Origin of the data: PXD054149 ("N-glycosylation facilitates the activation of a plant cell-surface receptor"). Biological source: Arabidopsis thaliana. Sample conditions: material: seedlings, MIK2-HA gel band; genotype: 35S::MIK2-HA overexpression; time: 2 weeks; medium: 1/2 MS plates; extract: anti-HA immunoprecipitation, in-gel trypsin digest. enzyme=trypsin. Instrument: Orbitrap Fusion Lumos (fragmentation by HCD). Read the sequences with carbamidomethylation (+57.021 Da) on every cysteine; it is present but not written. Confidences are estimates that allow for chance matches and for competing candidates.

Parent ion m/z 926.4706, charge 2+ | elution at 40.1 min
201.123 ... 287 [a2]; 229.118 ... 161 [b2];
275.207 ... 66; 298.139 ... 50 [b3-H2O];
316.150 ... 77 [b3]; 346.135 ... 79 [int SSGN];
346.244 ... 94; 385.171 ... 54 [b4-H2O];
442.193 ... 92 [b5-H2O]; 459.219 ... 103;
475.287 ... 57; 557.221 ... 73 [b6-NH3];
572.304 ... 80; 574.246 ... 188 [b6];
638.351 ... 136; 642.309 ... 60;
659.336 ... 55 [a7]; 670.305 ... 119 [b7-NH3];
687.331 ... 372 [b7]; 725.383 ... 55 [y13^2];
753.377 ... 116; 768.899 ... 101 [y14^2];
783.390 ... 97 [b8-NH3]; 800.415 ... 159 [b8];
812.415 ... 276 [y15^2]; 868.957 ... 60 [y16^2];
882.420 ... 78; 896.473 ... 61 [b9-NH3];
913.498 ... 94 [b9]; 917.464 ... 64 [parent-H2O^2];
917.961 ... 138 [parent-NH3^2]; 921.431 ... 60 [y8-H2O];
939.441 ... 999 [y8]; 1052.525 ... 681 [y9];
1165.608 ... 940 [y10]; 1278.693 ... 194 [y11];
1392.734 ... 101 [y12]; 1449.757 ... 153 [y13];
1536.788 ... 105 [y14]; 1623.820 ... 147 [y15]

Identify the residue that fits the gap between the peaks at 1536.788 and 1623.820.
The observed gap, 87.032, agrees with the residue mass of serine (S), 87.032.

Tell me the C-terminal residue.
Leucine or isoleucine, written L/I.

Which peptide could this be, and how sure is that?
DISSGNILLDNDYTAKI (confidence 0.99)